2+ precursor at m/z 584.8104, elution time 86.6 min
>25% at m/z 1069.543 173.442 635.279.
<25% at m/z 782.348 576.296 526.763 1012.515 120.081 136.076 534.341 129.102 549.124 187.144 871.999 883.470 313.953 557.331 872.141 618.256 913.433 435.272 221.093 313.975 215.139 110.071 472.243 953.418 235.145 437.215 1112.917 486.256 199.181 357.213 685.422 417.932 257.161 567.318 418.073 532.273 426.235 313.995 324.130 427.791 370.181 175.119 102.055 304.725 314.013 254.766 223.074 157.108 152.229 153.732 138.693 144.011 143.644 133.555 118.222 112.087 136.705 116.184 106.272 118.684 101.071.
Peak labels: y4 at 534.341, y7 +FSD at 883.470, y8 +E at 1012.515, b5 at 635.279, b6 +F at 782.348, y2-NH3 at 257.161, b5-NH3 at 618.256, precursor-NH3²⁺ at 576.296, immonium E at 102.055, immonium R-NH3 at 112.087, immonium F at 120.081
First choice: REFSDFIRV 99%
PTMs: none
Molecular formula: C53H81N15O15
Monoisotopic mass: 1167.6037 Da
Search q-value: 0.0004
Species: Homo sapiens
Order not fixed by the main ion series: F3-D5, I7-V9

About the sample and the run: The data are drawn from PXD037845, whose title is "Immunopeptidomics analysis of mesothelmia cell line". Biological source: Homo sapiens. The peptides were measured without protease digestion. Acquisition was done on Orbitrap Fusion.